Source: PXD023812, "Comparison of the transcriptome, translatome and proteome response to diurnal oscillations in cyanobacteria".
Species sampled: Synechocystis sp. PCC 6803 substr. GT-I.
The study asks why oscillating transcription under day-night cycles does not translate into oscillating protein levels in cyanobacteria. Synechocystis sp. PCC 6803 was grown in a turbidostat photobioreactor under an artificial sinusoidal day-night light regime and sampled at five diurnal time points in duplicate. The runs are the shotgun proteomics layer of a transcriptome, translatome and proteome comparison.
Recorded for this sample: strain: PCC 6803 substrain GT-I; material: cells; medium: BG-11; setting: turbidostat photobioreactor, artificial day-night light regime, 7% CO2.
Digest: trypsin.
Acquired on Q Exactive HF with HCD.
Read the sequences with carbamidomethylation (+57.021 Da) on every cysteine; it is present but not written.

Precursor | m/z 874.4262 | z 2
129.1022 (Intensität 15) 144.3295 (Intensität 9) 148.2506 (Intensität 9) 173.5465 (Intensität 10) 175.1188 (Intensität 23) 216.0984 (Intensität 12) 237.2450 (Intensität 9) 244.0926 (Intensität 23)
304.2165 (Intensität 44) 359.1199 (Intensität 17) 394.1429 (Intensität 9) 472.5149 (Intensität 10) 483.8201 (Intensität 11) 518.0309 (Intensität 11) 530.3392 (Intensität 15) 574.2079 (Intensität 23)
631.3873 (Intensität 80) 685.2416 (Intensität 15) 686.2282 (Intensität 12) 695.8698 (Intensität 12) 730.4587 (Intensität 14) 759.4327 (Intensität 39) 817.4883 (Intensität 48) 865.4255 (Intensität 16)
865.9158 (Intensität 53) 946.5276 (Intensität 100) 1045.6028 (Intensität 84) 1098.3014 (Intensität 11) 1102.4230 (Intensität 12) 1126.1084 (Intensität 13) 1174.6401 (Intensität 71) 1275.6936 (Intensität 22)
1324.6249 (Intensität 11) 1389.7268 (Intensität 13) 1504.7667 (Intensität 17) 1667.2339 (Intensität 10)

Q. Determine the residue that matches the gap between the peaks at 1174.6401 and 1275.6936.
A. Spacing 101.0535 -> threonine (T), residue mass 101.0477.

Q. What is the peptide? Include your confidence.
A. DQDNTEVESVTGAVKR, probability 0.99

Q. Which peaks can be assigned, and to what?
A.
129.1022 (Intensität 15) [?] 144.3295 (Intensität 9) [?] 148.2506 (Intensität 9) [?] 173.5465 (Intensität 10) [?] 175.1188 (Intensität 23) [y1] 216.0984 (Intensität 12) [a2] 237.2450 (Intensität 9) [?] 244.0926 (Intensität 23) [b2]
304.2165 (Intensität 44) [?] 359.1199 (Intensität 17) [b3] 394.1429 (Intensität 9) [?] 472.5149 (Intensität 10) [?] 483.8201 (Intensität 11) [?] 518.0309 (Intensität 11) [?] 530.3392 (Intensität 15) [y5] 574.2079 (Intensität 23) [b5]
631.3873 (Intensität 80) [y6] 685.2416 (Intensität 15) [b6-H2O] 686.2282 (Intensität 12) [b6-NH3] 695.8698 (Intensität 12) [?] 730.4587 (Intensität 14) [y7] 759.4327 (Intensität 39) [?] 817.4883 (Intensität 48) [y8] 865.4255 (Intensität 16) [precursor-H2O^2+]
865.9158 (Intensität 53) [precursor-NH3^2+] 946.5276 (Intensität 100) [y9] 1045.6028 (Intensität 84) [y10] 1098.3014 (Intensität 11) [?] 1102.4230 (Intensität 12) [?] 1126.1084 (Intensität 13) [?] 1174.6401 (Intensität 71) [y11] 1275.6936 (Intensität 22) [y12]
1324.6249 (Intensität 11) [?] 1389.7268 (Intensität 13) [y13] 1504.7667 (Intensität 17) [y14] 1667.2339 (Intensität 10) [?]

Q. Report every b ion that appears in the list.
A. b2, b3 and b5.

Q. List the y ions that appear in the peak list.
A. y1, y5, y6, y7, y8, y9, y10, y11, y12, y13 and y14.